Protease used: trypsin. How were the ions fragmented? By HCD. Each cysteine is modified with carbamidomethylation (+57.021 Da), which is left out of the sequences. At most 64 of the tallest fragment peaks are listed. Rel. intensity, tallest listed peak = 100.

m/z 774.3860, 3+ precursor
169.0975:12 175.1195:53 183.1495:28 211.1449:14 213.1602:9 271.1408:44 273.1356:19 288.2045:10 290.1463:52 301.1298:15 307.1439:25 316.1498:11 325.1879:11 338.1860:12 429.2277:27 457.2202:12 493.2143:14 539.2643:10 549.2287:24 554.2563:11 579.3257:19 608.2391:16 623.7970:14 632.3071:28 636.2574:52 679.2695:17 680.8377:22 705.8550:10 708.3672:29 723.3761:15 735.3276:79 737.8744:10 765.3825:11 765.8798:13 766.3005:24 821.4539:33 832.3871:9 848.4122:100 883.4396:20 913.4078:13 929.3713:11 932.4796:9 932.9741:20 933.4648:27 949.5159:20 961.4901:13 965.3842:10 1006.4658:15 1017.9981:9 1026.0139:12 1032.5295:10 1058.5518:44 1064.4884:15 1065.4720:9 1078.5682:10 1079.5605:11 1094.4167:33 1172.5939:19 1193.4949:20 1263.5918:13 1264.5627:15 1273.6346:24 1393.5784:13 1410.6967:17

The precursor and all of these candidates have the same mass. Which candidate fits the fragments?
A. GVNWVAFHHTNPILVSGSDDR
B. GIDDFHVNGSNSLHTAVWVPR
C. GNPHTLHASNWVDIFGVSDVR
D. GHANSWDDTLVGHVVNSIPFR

Answer: A (GVNWVAFHHTNPILVSGSDDR).

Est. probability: 99%
Marked peaks:
175.1195: y1
290.1463: y2
549.2287: y5
636.2574: y6
735.3276: y7
848.4122: y8
961.4901: y9
1058.5518: y10
1172.5939: y11
1273.6346: y12
1410.6967: y13
705.8550: y13 2+
883.4396: y16 2+
932.9741: y17 2+
1026.0139: y18 2+
271.1408: b3
457.2202: b4
1263.5918: b11
632.3071: b11 2+
680.8377: b12 2+
765.3825: y14-H2O 2+
539.2643: b5-NH3
623.7970: b11-NH3 2+
429.2277: a4
183.1495: PI-CO internal
211.1449: PI internal
213.1602: LV internal
273.1356: NW-CO internal
301.1298: NW internal
325.1879: NPI internal
765.8798: y14-H2O 2+ 13C